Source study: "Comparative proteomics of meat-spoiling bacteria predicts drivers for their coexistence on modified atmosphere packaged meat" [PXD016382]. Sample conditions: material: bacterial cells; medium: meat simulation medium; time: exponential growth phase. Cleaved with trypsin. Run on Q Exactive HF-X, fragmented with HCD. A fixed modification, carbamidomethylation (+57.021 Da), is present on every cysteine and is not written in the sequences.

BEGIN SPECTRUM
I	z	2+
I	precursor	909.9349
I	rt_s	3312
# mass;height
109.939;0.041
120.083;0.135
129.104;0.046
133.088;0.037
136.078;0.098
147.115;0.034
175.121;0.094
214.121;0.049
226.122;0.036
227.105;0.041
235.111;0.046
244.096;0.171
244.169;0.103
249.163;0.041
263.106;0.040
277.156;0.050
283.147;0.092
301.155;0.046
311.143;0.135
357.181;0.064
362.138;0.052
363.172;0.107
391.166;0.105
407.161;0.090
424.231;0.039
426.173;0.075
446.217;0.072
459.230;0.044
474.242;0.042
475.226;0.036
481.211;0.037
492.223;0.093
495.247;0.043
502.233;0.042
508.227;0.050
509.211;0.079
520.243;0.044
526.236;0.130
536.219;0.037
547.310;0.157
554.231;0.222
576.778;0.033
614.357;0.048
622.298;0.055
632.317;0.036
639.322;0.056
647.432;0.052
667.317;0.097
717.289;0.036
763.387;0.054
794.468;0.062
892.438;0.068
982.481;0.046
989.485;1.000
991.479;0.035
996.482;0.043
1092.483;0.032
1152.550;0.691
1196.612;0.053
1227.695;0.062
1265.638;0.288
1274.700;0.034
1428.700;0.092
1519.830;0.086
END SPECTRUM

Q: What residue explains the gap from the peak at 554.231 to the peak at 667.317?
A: Gap 113.086: leucine or isoleucine (L/I), residue mass 113.084.

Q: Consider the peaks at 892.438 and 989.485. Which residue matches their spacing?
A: Peak-to-peak difference 97.047; matches proline (P), residue mass 97.053.

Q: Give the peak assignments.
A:
F immonium: 120.083
Y immonium: 136.078
y1: 175.121
internal PE: 227.105
internal DF-CO: 235.111
b3: 244.096
internal YI-CO: 249.163
internal DF: 263.106
internal YI: 277.156
internal FY-CO: 283.147
internal FY: 311.143
a4: 363.172
b4: 391.166
internal FYI: 424.231
internal DFY: 426.173
y9++: 495.247
a5: 526.236
b5-H2O: 536.219
y5: 547.310
b5: 554.231
y10++: 576.778
a6: 639.322
b6: 667.317
y7: 763.387
y8: 892.438
y9: 989.485
y10: 1152.550
y11: 1265.638
y12: 1428.700

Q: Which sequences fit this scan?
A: GADFYIYPETDMGAIR (near certain)